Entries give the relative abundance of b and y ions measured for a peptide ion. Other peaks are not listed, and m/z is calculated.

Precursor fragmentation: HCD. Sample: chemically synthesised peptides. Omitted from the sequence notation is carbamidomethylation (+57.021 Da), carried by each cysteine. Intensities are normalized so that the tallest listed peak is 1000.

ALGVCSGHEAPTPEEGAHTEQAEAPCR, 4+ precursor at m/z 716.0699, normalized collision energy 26
185.128 (114) = b2
242.150 (43) = b3
432.202 (18) = y3
491.724 (13) = b10^2+
503.239 (17) = y4
561.246 (141) = y15^3+
590.774 (12) = b12^2+
627.279 (47) = y17^3+
663.796 (14) = y12^2+
703.319 (12) = y6
728.318 (42) = y13^2+
787.677 (22) = y22^3+
831.378 (16) = y7
841.020 (245) = y23^3+
841.365 (404) = y15^2+
874.043 (63) = y24^3+
891.889 (15) = y16^2+
893.050 (1000) = y25^3+
940.416 (104) = y17^2+
975.934 (37) = y18^2+
982.441 (74) = b10
1180.542 (20) = b12

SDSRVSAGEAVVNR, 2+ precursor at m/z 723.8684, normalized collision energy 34
175.119 (91) = y1
203.066 (20) = b2
289.162 (16) = y2
388.230 (11) = y3
445.204 (13) = b9^2+
446.199 (21) = b4
480.723 (16) = b10^2+
558.336 (46) = y5
579.323 (10) = y11^2+
622.839 (1000) = y12^2+
744.400 (42) = y7
815.437 (39) = y8
889.401 (27) = b9
902.469 (100) = y9
960.438 (41) = b10
1001.537 (66) = y10
1059.506 (41) = b11
1158.575 (13) = b12
1272.618 (21) = b13

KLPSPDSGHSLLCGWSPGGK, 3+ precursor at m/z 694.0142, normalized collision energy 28
147.113 (80) = y1
204.134 (76) = y2
242.186 (261) = b2
261.156 (66) = y3
358.208 (288) = y4
445.241 (131) = y5
460.235 (57) = b9^2+
503.751 (97) = b10^2+
560.293 (88) = b11^2+
616.835 (24) = b12^2+
631.320 (32) = y6
638.351 (34) = b6
649.819 (34) = y12^2+
688.341 (346) = y7
696.851 (34) = b13^2+
721.846 (67) = y14^2+
782.404 (46) = b8
827.886 (420) = y16^2+
848.372 (177) = y8
861.917 (64) = b16^2+
871.402 (143) = y17^2+
919.928 (1000) = y18^2+
961.456 (108) = y9
976.470 (131) = y19^2+
1074.540 (43) = y10
1161.572 (70) = y11